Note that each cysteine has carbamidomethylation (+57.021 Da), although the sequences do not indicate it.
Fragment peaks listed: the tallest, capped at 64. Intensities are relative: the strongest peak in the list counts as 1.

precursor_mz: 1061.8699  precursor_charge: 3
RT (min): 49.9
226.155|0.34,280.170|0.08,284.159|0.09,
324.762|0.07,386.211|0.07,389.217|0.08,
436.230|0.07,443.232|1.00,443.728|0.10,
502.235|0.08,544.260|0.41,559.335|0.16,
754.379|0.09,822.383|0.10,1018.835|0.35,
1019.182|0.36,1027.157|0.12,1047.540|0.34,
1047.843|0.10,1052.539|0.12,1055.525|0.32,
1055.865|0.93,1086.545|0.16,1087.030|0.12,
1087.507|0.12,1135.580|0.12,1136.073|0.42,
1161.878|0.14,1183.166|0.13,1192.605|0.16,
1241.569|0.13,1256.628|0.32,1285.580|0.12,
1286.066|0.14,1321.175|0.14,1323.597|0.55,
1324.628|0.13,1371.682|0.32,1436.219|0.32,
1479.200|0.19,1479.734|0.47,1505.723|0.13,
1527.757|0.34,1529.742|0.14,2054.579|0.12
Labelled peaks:
559.335 y4
280.170 y4++
386.211 y6++ +PD
443.232 y7++ +N
1087.507 y9 +SD
544.260 y9++
1086.545 y19++
1136.073 y20++ +V
1192.605 y21++ +L
1321.175 y23++ +QE
1371.682 y24++ +T
1436.219 y25++ +E
1479.734 y26++ +S
226.155 b2 +KP
754.379 y6-NH3
1055.865 prec-H2O+++
Suggested sequence: KPSETQELVQ[+0.9840]QVLSLATQDSDNPDLRDR
Est. probability: 25%
Close rivals: KPSETQELVQQVLSLATQ[+0.9840]DSDNPDLRDR (confidence 25%); KPSETQELVQQ[+0.9840]VLSLATQDSDNPDLRDR (confidence 25%); KPSETQELVQQVLSLATQDSDNPDLRDR with an M+1 precursor (confidence 10%)
Organism: Homo sapiens | Observed mass: 3182.588 Da

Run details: The sample derives from Homo sapiens. The sample: run type: fraction series; strain: MHCC97H; material: cells; health: hepatocellular carcinoma; method: Q Exactive, data-dependent LC-MS/MS; fraction: fraction 11. Fragmentation | HCD.